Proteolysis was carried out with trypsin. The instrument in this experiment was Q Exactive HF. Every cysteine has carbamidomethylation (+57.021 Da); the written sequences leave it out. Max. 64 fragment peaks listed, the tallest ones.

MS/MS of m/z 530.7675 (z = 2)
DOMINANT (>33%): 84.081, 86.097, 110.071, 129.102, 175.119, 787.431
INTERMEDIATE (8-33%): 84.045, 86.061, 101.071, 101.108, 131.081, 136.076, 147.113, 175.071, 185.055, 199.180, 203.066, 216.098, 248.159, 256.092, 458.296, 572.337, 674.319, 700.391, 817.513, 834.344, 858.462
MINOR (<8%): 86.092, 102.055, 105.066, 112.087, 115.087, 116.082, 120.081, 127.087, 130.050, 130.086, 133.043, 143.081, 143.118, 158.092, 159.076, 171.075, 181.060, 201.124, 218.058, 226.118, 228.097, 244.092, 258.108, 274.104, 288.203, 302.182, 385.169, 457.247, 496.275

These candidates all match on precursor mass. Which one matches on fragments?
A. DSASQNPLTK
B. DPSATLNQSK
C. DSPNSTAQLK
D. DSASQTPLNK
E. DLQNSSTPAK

DSASQNPLTK, candidate A. Matched b and y ions stand at 9 for A, 1 for B, 3 for C, 7 for D and 1 for E.

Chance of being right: 99%
Peak labels:
- y1, 147.11
- y2, 248.16
- y4, 458.30
- y5, 572.34
- y6, 700.39
- y7, 787.43
- y8, 858.46
- b2, 203.07
- b3, 274.10
- y1-H2O, 129.10
- y1-NH3, 130.09
- b2-H2O, 185.06
- b3-H2O, 256.09
- a2, 175.07
- internal SA-CO, 131.08
- internal SA, 159.08
- internal SQ, 216.10
- Imm-Q-NH3, 84.05
- Imm-K-NH3, 84.08
- Imm-L/I, 86.10
- Imm-Q, 101.07
- Imm-K, 101.11